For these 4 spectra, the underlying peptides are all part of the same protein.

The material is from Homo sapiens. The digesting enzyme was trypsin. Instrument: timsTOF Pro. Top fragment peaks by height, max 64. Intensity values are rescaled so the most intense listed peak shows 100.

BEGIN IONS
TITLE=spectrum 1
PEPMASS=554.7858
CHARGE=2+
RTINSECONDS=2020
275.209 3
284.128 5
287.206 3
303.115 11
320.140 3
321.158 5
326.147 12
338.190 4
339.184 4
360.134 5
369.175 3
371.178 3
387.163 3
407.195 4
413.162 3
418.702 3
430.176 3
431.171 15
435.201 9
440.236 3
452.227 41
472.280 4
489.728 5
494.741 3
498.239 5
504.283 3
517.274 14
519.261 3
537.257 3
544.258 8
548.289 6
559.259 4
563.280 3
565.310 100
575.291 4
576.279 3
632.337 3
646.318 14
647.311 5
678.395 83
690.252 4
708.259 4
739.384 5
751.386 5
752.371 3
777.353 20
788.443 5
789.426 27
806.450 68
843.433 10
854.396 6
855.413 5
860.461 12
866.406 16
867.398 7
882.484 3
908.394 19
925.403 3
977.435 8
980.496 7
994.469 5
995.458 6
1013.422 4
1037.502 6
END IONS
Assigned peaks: 303.115 b(3), 321.158 y(2)-NH3, 360.134 internal-GC(pam)Q, 413.162 b(4)-H2O, 431.171 b(4), 435.201 y(3)-NH3, 452.227 y(3), 504.283 internal-IINY, 519.261 y(8) 2+, 544.258 b(5), 548.289 y(4)-NH3, 565.310 y(4), 678.395 y(5), 789.426 y(6)-NH3, 806.450 y(6), 980.496 y(7), 1037.502 y(8)
Possible peptides:
1. AGC(pam)QIINYR [very strong, 99%]

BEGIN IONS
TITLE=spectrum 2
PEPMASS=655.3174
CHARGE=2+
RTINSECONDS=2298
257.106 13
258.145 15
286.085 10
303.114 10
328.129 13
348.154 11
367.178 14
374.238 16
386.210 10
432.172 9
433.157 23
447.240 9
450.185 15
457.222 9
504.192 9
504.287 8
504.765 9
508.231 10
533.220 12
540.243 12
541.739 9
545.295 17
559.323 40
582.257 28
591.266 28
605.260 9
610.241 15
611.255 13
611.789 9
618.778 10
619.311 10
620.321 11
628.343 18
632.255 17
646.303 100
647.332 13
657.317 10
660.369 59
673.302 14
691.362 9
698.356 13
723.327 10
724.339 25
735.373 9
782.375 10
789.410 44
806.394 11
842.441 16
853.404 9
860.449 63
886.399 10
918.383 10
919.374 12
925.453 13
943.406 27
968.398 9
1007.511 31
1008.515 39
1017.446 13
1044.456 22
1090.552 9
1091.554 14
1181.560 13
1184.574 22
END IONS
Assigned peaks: 258.145 y(2)-NH3, 286.085 b(2)-NH3, 303.114 b(2), 348.154 internal-FAE, 374.238 y(3), 386.210 y(7)-H2O 2+, 432.172 b(3)-H2O, 433.157 b(3)-NH3, 450.185 b(3), 504.192 b(4)-NH3, 559.323 y(5), 632.255 b(5)-H2O, 646.303 precursor-H2O 2+, 660.369 y(6), 789.410 y(7), 842.441 y(8)-H2O, 860.449 y(8), 918.383 b(8)-H2O, 919.374 b(8)-NH3, 1007.511 y(9), 1017.446 b(9)-H2O, 1181.560 y(10)
Possible peptides:
1. QC(pam)FAETGQVQK [very strong, 99%]

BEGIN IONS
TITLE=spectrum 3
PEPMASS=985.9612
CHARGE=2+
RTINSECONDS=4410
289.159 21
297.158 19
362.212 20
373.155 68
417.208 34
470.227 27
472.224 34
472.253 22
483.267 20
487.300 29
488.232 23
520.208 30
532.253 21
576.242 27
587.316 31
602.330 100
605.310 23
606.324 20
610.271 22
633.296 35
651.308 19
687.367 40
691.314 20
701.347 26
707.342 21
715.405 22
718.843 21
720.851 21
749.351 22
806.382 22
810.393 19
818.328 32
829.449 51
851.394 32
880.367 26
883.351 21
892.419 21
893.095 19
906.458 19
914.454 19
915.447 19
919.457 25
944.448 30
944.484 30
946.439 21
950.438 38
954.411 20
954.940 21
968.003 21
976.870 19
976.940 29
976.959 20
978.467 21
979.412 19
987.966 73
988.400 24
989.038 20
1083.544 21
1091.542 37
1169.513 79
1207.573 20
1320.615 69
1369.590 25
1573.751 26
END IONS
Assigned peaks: 470.227 b(5)-H2O, 487.300 y(4), 488.232 b(5), 602.330 y(5), 633.296 b(6)-H2O, 651.308 b(6), 715.405 y(6), 829.449 y(7), 880.367 b(8), 944.484 y(8), 976.959 precursor-H2O 2+, 1091.542 y(9), 1320.615 y(11), 1369.590 b(12)
Possible peptides:
1. TSIDAYDNFDNIS(fo)LAQR [strong, 90%]

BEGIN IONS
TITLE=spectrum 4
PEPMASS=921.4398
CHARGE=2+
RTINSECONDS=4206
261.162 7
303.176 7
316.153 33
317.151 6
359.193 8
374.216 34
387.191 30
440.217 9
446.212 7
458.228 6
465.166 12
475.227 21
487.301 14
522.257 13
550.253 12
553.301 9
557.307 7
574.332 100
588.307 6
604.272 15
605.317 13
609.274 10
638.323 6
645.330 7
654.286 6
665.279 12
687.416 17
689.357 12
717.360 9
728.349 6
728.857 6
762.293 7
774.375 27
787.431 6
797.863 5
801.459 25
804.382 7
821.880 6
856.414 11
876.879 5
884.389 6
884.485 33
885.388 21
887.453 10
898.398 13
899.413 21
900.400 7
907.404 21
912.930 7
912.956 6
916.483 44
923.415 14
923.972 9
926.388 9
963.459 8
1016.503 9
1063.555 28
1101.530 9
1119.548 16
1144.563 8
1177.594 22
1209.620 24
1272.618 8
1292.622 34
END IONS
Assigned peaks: 303.176 y(2), 316.153 b(3), 359.193 a(4), 374.216 y(3), 387.191 b(4), 465.166 internal-DAYD, 487.301 y(4), 522.257 a(5), 550.253 b(5), 557.307 y(5)-NH3, 574.332 y(5), 665.279 b(6), 687.416 y(6), 728.349 y(12) 2+, 728.857 y(12) 2+ M+1, 762.293 b(7)-NH3, 801.459 y(7), 898.398 a(8), 912.930 precursor-NH3 2+, 916.483 y(8), 926.388 b(8), 1063.555 y(9), 1177.594 y(10), 1292.622 y(11)
Possible peptides:
1. SIDAYDNFDNISLAQR [very strong, 99%]

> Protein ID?
Clathrin heavy chain 1 (CLTC, Q00610).